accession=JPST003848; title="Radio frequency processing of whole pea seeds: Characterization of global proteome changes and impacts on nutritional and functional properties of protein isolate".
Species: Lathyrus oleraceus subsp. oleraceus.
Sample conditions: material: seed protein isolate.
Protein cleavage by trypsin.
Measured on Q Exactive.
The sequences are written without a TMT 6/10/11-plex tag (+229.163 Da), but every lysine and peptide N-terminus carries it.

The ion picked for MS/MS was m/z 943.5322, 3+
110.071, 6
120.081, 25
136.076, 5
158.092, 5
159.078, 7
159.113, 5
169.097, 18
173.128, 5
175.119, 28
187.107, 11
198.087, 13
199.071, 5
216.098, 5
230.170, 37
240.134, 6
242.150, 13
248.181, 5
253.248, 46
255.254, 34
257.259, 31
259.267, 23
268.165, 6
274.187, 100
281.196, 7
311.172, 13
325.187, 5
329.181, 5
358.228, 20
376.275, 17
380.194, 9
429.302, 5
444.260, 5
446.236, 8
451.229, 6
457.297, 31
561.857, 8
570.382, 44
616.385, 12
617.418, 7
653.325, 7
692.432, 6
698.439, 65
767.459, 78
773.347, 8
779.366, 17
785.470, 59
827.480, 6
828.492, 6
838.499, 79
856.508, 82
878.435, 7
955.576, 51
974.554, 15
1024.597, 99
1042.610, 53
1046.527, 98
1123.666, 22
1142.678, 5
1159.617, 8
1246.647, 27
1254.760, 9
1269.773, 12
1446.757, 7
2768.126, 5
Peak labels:
y1 +R: 175.119
y2 +V: 274.187
y4 +GD: 446.236
y7 +GFE: 779.366
y8 +V: 878.435
y10 +PA: 1046.527
y11 +I: 1159.617
y12 +S: 1246.647
y14 +SL: 1446.757
b1 +Q: 358.228
b2 +V: 457.297
b3 +L: 570.382
b4 +Q: 698.439
b5 +S: 785.470
b6 +A: 856.508
b7 +V: 955.576
b8 +S: 1042.610
b10 +VL: 1254.760
y1-NH3: 158.092
b5-H2O: 767.459
b6-H2O: 838.499
b8-H2O: 1024.597
b9-H2O: 1123.666
a2: 429.302
int VS-CO: 159.113
int PA: 169.097
int VS: 187.107
int QS-H2O: 198.087
int QS: 216.098
int LQ: 242.150
int PAV: 268.165
int LQS-H2O: 311.172
int PAVG: 325.187
int LQS: 329.181
F immonium: 120.081
whole tag: 230.170
Suggested sequence: QVLQSAVSVLQSLSIPAVGFEGDVR
Probability: 0.99
Elemental formula: C123[13C]4H211N32[15N]O39 | Cleavages seen: 18 of 24 | From protein: 2,4-dienoyl-CoA reductase [(3E)-enoyl-CoA-producing] (KIW84_044281, A0A9D5AV80) | Protein's organism: Pisum sativum | Observed mass: 2827.575 Da